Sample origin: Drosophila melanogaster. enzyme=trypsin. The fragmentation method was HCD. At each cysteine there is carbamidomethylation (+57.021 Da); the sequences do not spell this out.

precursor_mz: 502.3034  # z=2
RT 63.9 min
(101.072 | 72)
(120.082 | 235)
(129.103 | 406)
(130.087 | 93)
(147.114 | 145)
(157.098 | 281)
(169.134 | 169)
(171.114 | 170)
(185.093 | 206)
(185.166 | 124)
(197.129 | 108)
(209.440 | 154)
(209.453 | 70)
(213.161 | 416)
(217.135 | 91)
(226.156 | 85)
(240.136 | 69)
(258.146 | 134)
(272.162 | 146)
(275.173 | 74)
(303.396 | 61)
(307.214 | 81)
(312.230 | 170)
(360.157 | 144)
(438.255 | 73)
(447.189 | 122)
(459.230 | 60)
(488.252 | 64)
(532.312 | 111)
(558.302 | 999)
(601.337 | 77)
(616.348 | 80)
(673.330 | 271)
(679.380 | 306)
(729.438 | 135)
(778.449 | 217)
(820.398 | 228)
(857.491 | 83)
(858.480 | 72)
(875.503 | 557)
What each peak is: 147.114 is y1 | 275.173 is y2 | 532.312 is y5 | 679.380 is y6 | 778.449 is y7 | 875.503 is y8 | 438.255 is y8^2 | 226.156 is b2 | 616.348 is b6 | 729.438 is b7 | 857.491 is b8 | 129.103 is y1-18 | 130.087 is y1-17 | 258.146 is y2-17 | 858.480 is y8-17 | 307.214 is b3-18 | 488.252 is internal PVFSG | 601.337 is internal PVFSGI | 101.072 is imm(Q) | 120.082 is imm(F)
Match: KPVFSGIQK
Probability correct: 99%
Close rivals: none close
Modifications: none
Elemental formula: C47H78N12O12
Matched intensity: 43%
Backbone bonds with an ion: 7 of 8
Source protein: NADH dehydrogenase [ubiquinone] 1 subunit C2 (ND-B14.5B, Q9VQM2)
Neutral mass: 1002.592 Da
Another precursor seems to contribute: SPFDPTGQR/2 at m/z 502.75, with 185.093 is b2 | 447.189 is b4 | 558.302 is y5 | 673.330 is y6 | 820.398 is y7